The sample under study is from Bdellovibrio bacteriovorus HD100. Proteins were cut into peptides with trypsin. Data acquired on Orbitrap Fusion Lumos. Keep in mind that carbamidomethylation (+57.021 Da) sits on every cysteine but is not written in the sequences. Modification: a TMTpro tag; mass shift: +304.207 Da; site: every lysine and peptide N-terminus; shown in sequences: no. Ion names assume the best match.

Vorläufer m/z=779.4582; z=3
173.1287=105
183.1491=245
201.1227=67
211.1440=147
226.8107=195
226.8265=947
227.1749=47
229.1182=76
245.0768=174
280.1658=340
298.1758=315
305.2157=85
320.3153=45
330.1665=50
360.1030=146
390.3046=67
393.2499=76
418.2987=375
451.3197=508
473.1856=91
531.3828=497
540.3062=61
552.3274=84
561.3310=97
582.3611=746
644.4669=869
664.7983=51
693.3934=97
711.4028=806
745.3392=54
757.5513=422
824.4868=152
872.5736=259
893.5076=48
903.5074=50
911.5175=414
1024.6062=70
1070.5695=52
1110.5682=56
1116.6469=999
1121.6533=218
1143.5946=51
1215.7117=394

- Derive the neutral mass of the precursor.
  Using (m/z − 1.00728) × 3, the mass is 2335.353 Da.

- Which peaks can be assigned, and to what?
  int LS-CO (173.1287); int PL-CO (183.1491); int LS (201.1227); int PL (211.1440); int LL (227.1749); int LD (229.1182); int DE (245.0768); int PLS-H2O (280.1658); int PLS (298.1758); whole tag (305.2157); int SIE (330.1665); int DED (360.1030); a_1 (390.3046); b_1 (418.2987); y_1 (451.3197); int LDED (473.1856); b_2 (531.3828); int PLSIE (540.3062); y_7-H2O^2+ (552.3274); y_7^2+ (561.3310); y_2 (582.3611); b_3 (644.4669); y_3-H2O (693.3934); y_3 (711.4028); b_4 (757.5513); y_4 (824.4868); b_5 (872.5736); y_5-H2O (893.5076); y_5 (911.5175); y_6 (1024.6062); b_7 (1116.6469); y_7 (1121.6533); b_8 (1215.7117)

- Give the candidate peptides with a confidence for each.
  ILLLDEDVPLSIEMK
Probability: 0.99

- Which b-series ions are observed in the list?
  b1, b2, b3, b4, b5, b7 and b8.

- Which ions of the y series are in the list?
  y1, y2, y3, y4, y5, y6 and y7.